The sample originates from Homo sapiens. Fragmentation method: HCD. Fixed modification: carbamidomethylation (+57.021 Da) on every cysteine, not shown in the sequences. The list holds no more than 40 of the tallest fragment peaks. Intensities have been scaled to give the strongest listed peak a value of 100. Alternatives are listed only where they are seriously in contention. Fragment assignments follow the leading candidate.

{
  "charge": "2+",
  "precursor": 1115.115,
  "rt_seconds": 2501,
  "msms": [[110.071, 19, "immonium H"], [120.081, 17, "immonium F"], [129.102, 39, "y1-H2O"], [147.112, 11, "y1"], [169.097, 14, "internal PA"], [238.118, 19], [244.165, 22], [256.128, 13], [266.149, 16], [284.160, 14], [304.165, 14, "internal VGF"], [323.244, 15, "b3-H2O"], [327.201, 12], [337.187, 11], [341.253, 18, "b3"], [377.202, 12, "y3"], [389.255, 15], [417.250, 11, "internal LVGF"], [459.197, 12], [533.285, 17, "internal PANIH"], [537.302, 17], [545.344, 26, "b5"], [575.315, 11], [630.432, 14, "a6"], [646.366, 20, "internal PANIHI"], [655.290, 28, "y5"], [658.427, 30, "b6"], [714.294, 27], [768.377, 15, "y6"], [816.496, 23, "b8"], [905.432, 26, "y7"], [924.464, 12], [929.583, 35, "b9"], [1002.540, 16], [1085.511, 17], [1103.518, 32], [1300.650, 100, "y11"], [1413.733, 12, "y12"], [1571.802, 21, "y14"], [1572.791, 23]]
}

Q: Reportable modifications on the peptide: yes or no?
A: Nope.

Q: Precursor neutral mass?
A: In daltons, 2228.215, from (m/z − 1.00728) × 2.

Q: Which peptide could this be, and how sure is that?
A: KLVGFISAIPANIHIYDTEK - 0.99

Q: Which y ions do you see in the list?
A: y1, y3, y5, y6, y7, y11, y12 and y14.

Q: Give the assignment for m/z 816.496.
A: You are looking at b8 at m/z 816.496, which corresponds to the first 8 residues (KLVGFISA), charge 1+.

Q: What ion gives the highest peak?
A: You are looking at y11 at m/z 1300.650, which corresponds to the last 11 residues (PANIHIYDTEK), charge 1+.

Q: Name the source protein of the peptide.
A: Glycylpeptide N-tetradecanoyltransferase 1 (NMT1, P30419), residues 221 to 240.